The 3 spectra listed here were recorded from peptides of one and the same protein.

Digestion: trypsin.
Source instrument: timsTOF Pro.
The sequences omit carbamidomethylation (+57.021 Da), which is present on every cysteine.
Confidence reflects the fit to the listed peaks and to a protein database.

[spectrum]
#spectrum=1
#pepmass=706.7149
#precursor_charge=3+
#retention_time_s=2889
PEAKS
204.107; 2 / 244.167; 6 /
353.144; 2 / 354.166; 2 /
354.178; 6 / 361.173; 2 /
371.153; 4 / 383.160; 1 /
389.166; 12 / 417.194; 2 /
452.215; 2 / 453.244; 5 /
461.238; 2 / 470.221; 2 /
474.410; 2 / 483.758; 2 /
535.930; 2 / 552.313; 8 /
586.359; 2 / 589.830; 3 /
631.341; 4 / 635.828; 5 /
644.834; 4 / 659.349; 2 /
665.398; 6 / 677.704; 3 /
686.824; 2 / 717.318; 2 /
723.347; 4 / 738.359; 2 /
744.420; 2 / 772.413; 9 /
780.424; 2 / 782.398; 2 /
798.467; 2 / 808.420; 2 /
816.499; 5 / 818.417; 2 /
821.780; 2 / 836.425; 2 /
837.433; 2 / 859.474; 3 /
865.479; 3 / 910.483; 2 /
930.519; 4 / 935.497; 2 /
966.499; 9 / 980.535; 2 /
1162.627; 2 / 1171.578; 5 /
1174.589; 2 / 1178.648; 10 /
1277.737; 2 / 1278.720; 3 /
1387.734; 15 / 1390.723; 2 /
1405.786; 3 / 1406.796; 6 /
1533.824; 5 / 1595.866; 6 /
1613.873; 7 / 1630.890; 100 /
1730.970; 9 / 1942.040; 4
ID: ASTEVPQQVVIGHGEGSVVPK (near certain, 99%)
Fragment matches:
1630.890  y16
389.166  b4
1178.648  y12
966.499  y10
772.413  y8
552.313  PQQVV internal
1613.873  y16-NH3
244.167  y2
354.178  PQQ internal
665.398  PQQVVI internal
1533.824  y15
453.244  VPQQ internal
1942.040  y19-H2O
371.153  b4-H2O
865.479  y17 2+
589.830  y12 2+
1405.786  y14
980.535  y19 2+
483.758  y10 2+
361.173  a4
470.221  b5-H2O
586.359  y6
1277.737  y13

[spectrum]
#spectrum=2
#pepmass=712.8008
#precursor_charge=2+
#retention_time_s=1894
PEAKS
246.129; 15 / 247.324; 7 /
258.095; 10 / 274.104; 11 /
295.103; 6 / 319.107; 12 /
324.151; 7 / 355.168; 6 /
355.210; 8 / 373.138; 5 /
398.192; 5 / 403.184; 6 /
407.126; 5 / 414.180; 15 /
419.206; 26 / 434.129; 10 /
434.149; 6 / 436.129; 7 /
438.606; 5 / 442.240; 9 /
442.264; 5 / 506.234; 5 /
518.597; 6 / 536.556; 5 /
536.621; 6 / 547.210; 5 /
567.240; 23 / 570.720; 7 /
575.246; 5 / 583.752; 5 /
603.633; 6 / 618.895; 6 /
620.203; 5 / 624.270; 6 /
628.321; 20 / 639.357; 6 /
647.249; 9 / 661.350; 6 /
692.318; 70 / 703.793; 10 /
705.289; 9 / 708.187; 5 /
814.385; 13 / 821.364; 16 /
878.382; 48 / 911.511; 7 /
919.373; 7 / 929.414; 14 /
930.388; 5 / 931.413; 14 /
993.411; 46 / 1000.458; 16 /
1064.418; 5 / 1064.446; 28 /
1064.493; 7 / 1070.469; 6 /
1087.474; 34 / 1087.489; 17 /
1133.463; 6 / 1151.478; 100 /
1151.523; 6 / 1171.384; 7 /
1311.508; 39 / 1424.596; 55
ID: LCSADGEWSPM[Oxidation]R (near certain, 99%)
Fragment matches:
1151.478  y10
692.318  y5
1424.596  precursor
878.382  y7
993.411  y8
1311.508  y11
1087.474  y10-CH4SO
1064.446  y9
419.206  y3
567.240  y10-H2O 2+
628.321  y5-CH4SO
821.364  y6
414.180  b4-H2O
246.129  a2
929.414  y8-CH4SO
814.385  y7-CH4SO
319.107  CSA internal
274.104  SAD internal
703.793  precursor-H2O 2+
442.240  y4-CH4SO
647.249  y11-H2O 2+
355.210  y3-CH4SO
1133.463  y10-H2O
506.234  y4
373.138  ADGE internal

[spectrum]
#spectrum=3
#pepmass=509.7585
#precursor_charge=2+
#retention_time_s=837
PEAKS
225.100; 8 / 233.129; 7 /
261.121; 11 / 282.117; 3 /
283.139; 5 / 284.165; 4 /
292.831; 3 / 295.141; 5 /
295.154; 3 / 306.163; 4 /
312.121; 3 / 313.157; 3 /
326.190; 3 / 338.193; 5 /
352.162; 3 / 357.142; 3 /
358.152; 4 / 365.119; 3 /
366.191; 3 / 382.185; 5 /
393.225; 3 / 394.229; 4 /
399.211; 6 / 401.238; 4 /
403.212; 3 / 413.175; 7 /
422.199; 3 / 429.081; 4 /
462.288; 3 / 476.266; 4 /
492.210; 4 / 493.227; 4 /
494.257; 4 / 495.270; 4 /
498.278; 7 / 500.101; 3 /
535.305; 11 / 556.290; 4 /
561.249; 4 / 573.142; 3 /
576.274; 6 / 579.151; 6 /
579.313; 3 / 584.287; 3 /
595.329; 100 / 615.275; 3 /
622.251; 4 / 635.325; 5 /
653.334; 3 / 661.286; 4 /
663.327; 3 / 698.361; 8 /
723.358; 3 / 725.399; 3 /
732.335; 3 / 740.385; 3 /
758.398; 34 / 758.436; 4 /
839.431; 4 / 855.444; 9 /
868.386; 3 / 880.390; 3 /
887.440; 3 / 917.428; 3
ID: YPYPVSHR (near certain, 99%)
Fragment matches:
595.329  y5
758.398  y6
261.121  b2
855.444  y7
225.100  SH internal
233.129  a2
498.278  y4
399.211  y3
382.185  y3-NH3
295.154  y2-NH3
740.385  y6-H2O

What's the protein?
C3/C5 convertase (si:ch1073-280e3.1, A0A8C9ZQZ6, Sander lucioperca).

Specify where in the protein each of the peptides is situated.
YPYPVSHR (70-77), LCSADGEWSPMR (78-89), ASTEVPQQVVIGHGEGSVVPK (537-557).

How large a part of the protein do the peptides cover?
In residues: 41 of 775, or 5%.